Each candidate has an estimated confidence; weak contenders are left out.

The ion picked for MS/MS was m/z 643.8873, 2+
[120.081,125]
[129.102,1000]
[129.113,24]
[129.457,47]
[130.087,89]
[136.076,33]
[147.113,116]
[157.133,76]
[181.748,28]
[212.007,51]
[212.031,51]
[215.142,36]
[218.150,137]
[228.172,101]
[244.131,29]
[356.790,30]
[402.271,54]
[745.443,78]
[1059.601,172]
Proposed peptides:
* VKSNLTLEAIAK 0.90
PTMs: none; Calculated mass: 1285.7606 Da; Backbone bonds with an ion: 5 of 11; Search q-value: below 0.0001; Protein's organism: Bacillus subtilis; Neutral mass: 1285.760 Da; Residues the ladder does not order: V1-K2, S3-L5, T6-E8, A9-I10
Ions assigned: {"129.102": "y(1)-H2O", "130.087": "y(1)-NH3", "147.113": "y(1)", "218.150": "y(2)", "228.172": "b(2)", "402.271": "y(4)", "745.443": "y(7)", "1059.601": "y(10)"}

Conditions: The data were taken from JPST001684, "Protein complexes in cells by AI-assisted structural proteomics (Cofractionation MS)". Biological source: Bacillus subtilis subsp. subtilis str. 168. Recorded for this sample: strain: 168. Enzymatic digestion was performed using trypsin. Recorded on Q Exactive.